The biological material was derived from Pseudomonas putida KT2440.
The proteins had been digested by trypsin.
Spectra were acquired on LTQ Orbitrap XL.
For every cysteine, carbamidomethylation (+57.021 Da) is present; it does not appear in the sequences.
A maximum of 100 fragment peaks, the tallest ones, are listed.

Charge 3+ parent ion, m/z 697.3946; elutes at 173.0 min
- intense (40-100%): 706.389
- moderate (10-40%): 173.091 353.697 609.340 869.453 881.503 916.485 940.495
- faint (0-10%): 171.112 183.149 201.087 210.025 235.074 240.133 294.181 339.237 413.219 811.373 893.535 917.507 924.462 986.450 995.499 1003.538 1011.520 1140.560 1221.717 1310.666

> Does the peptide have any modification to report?
No, none.

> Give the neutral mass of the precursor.
2089.162 Da [(m/z − 1.00728) × 3].

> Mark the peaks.
294.18 y2 +FK, 609.34 y5 +PFA, 706.39 y6 +P, 353.70 y6++, 869.45 y7 +Y, 940.50 y8 +A, 1011.52 y9 +A, 1140.56 y10 +E, 1310.67 y12 +GI, 881.50 y16++, 201.09 b2 +AE, 1221.72 b12, 173.09 a2, 171.11 int(IG), 339.24 int(KPL), 413.22 int(PPFA)

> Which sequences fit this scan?
AEKPLKIGIEAAYPPFAFK, probability 0.99

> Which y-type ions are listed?
y2, y5, y6, y7, y8, y9, y10, y12 and y16.

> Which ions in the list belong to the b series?
b2 and b12.

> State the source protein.
Lysine / arginine / ornithine ABC transporter-periplasmic binding protein (argT, Q88EH7), residues 22 to 40.